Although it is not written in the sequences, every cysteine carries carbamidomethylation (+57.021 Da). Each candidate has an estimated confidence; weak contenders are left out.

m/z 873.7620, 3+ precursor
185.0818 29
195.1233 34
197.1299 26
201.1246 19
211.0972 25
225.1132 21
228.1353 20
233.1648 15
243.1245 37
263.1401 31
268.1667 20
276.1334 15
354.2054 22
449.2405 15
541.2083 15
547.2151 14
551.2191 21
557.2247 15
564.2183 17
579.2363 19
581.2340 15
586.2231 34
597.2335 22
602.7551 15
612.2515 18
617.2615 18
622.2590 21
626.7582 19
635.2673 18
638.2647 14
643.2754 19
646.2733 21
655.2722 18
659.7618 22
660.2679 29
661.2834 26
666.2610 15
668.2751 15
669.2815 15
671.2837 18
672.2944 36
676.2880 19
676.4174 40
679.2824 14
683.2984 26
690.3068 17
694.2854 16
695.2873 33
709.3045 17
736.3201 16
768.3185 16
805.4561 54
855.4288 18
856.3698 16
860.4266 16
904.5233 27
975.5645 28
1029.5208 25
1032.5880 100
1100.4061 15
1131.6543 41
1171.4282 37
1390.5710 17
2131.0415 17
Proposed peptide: FQGSCSSCWAFAVVGAVEGALFLR
Probability correct: 0.90
Calculated mass: 2618.2410 Da
Explained intensity: 25%
Bonds covered: 9 of 23
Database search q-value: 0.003
Observed mass: 2618.264 Da
Order not fixed by the main ion series: F1-Q2, G3-W9, F11-V13, G19-R24
What each peak is: 228.1353 = internal VGA, 276.1334 = b2+, 676.4174 = y6+, 805.4561 = y7+, 904.5233 = y8+, 975.5645 = y9+, 1032.5880 = y10+, 1100.4061 = b9+, 1131.6543 = y11+, 1171.4282 = b10+

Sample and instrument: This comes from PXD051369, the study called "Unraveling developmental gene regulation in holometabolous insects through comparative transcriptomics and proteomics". Organism(s): Bombyx mori. Experimental condition: material: whole animal; time: pupa, day 3 post-pupation; stage: pupa. Cleaved with trypsin. Instrument used: Orbitrap Exploris 480. Fragmentation used: HCD.